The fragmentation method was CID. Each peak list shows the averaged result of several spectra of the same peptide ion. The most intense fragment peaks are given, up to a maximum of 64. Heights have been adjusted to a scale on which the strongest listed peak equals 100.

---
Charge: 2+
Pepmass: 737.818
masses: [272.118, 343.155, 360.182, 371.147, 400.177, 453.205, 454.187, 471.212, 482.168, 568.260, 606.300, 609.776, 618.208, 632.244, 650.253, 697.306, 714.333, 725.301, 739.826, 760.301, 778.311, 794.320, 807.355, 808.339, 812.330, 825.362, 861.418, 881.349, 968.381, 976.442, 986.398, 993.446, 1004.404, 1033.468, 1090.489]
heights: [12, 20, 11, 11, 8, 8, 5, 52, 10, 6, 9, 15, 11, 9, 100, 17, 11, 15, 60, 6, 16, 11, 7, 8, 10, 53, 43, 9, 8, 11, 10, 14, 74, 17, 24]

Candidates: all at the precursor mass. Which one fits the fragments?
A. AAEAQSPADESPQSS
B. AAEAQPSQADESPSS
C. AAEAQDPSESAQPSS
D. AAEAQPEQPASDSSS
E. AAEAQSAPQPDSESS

Answer: D
Ion matches (b and y): 4 for A, 5 for B, 5 for C, 11 for D and 4 for E.

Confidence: 0.99
Fragment matches: 482.168 y(5); 650.253 y(7) +PA; 778.311 y(8) +Q; 1004.404 y(10) +PE; 272.118 b(3) +AAE; 343.155 b(4) +A; 471.212 b(5) +Q; 568.260 b(6) +P; 697.306 b(7) +E; 825.362 b(8) +Q; 993.446 b(10) +PA; 632.244 y(7)-H2O; 760.301 y(8)-H2O; 986.398 y(10)-H2O; 453.205 b(5)-H2O; 454.187 b(5)-NH3; 807.355 b(8)-H2O; 808.339 b(8)-NH3; 371.147 PASD internal; 400.177 AEAQ internal